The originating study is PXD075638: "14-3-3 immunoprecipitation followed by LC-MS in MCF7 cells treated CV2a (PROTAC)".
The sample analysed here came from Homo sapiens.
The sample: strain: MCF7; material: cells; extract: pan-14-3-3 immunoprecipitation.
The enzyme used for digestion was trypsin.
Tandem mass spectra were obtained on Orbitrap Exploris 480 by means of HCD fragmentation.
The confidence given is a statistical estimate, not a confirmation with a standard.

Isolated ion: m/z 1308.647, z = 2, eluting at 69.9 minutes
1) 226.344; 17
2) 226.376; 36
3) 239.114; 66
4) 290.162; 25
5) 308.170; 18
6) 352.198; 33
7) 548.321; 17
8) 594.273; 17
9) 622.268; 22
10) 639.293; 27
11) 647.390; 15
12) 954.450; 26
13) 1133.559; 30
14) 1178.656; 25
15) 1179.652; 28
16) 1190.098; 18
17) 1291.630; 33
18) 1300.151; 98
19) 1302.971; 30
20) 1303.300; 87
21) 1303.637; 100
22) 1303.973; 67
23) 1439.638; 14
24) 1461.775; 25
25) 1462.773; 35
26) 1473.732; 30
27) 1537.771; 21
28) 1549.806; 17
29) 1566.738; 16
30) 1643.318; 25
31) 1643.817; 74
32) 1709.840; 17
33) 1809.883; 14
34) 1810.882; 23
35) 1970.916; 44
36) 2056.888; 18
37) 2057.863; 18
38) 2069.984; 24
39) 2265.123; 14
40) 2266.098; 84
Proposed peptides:
* HTLPVVC[Carbamidomethyl]TC[Carbamidomethyl]SPADVQAAFSTIVSR [90%]
Modifications: carbamidomethylation on C7 and carbamidomethylation on C9
Elemental formula: C112H182N32O36S2
Protein match: Phosphofurin acidic cluster sorting protein 2 (PACS2, Q86VP3)
Order not fixed by the main ion series: H1-T2, P4-V5, T8-S10, P11-D13, V14-R24
Marked peaks:
239.114 → b2
352.198 → b3
548.321 → b5
647.390 → b6
1178.656 → y11
1179.652 → y11 iso1
1300.151 → p-NH3(2+)
1461.775 → y14
1462.773 → y14 iso1
1809.883 → y17
1810.882 → y17 iso1
2265.123 → y21